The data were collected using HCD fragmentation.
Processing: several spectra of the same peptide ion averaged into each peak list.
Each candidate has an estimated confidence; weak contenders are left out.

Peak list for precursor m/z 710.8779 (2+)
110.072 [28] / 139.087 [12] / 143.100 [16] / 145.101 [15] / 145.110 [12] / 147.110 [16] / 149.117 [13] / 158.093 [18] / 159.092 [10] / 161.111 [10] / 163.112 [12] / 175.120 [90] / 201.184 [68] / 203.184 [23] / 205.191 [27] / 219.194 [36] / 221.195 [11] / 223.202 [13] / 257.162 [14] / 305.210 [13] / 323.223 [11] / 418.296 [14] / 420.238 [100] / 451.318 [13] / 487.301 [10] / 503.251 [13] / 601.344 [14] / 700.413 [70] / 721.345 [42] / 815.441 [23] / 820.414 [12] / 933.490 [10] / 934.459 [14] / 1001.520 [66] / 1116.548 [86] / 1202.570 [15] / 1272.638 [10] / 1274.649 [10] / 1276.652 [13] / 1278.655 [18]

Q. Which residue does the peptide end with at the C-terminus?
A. It is arginine (R).

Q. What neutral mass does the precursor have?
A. Computed: 1419.741 Da. Method: (m/z − 1.00728) × 2.

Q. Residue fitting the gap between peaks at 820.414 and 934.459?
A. Between the peaks lies a gap of 114.045, matching asparagine (N), for which the residue mass is 114.043.

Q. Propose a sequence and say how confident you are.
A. (itraq8)-DWDVNAAAVR
Match probability: 0.99

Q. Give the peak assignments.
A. y1 at 175.12, y5 at 487.30, y6 at 601.34, y7 at 700.41, y8 at 815.44, y9 at 1001.52, b1 at 420.24, b3 at 721.35, b4 at 820.41, b5 at 934.46, y1-17 at 158.09, y2-17 at 257.16, Imm-W at 159.09, cleaved tag at 305.21

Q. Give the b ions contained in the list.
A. b1, b3, b4 and b5.

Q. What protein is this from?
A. Catalase-peroxidase (katG, P13029), residues 499 to 508.